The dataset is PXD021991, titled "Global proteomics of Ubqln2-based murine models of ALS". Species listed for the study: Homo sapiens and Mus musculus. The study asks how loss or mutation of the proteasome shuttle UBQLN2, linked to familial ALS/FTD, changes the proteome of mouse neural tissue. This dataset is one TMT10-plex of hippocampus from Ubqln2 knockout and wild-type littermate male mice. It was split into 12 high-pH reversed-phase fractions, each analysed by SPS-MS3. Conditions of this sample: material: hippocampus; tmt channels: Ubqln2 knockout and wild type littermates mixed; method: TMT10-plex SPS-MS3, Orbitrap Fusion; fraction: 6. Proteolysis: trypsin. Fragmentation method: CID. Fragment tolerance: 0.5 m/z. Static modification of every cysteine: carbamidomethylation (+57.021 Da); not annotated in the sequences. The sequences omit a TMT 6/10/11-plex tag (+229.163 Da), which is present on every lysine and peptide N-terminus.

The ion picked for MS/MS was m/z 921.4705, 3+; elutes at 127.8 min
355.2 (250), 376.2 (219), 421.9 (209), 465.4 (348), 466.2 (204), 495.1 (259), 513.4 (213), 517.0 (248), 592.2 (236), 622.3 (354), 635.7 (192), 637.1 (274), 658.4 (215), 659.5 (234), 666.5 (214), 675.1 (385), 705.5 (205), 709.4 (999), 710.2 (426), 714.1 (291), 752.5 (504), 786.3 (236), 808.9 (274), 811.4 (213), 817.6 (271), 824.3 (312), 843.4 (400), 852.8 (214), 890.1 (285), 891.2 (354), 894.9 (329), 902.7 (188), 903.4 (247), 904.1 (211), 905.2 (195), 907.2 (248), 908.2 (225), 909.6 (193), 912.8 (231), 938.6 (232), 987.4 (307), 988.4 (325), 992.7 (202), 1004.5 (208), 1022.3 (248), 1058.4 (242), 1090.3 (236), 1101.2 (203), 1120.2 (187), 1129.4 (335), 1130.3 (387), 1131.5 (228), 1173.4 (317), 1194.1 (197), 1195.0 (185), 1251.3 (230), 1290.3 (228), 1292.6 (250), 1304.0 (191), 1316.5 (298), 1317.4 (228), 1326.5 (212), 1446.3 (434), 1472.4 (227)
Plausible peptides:
#1 TSPAQESCTVGVWAAYDPVHK picked at isotope +1, 0.55
Observed mass: 2761.390 Da (M+1 peak)
Annotated peaks:
355.2 → y4^2
376.2 → y1
513.4 → y2
658.4 → y9^2
709.4 → y4
710.2 → y4 isotope
714.1 → b5
786.3 → y12^2
824.3 → y5
843.4 → b6
852.8 → b14^2
987.4 → y6
1058.4 → y7
1090.3 → b8
1129.4 → y8
1173.4 → b9-H2O